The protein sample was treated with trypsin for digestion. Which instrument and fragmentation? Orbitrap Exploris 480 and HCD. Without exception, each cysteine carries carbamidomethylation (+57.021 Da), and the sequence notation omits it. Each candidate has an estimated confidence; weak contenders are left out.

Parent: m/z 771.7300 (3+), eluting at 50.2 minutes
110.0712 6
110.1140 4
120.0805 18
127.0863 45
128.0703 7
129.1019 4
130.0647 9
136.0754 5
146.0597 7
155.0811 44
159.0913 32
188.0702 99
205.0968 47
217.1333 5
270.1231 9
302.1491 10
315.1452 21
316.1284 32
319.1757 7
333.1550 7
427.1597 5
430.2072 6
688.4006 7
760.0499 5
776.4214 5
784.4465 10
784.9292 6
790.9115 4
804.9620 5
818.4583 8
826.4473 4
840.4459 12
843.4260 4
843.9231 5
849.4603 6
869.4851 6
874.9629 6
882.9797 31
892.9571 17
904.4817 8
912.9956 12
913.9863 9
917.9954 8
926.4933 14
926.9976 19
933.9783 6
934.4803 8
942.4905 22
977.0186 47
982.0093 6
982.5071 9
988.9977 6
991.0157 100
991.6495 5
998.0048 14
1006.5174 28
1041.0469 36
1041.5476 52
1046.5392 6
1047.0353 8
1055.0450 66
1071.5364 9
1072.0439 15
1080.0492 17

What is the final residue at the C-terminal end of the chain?
Tryptophan, i.e. W.

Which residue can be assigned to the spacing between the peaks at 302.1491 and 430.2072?
The spacing comes out at 128.0581. That corresponds to glutamine (Q), residue mass 128.0586.

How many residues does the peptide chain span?
19 residues.

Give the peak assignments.
ion	m/z
y_1	205.0968
y_2	333.1550
y_13²⁺	843.4260
y_14²⁺	892.9571
y_15²⁺	942.4905
y_16²⁺	1006.5174
y_17²⁺	1080.0492
b_2	155.0811
b_3	302.1491
b_4	430.2072
b_7	784.4465
b_12²⁺	688.4006
b_14²⁺	818.4583
b_15²⁺	882.9797
b_16²⁺	926.4933
b_17²⁺	991.0157
b_18²⁺	1055.0450
y_2-H2O	315.1452
y_2-NH3	316.1284
y_15-NH3²⁺	933.9783
y_16-NH3²⁺	998.0048
y_17-NH3²⁺	1071.5364
b_17-H2O²⁺	982.0093
b_17-NH3²⁺	982.5071
b_18-NH3²⁺	1046.5392
a_2	127.0863
immonium F	120.0805
immonium Y	136.0754
immonium W	159.0913
y_13²⁺ 13C	843.9231
b_16²⁺ 13C	926.9976
y_15-NH3²⁺ 13C	934.4803
b_18-NH3²⁺ 13C	1047.0353
y_17-NH3²⁺ 13C	1072.0439

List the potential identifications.
GPFQVVRPPLRQPYESEQW (prob. 99%)

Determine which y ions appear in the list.
y1, y2, y13, y14, y15, y16 and y17.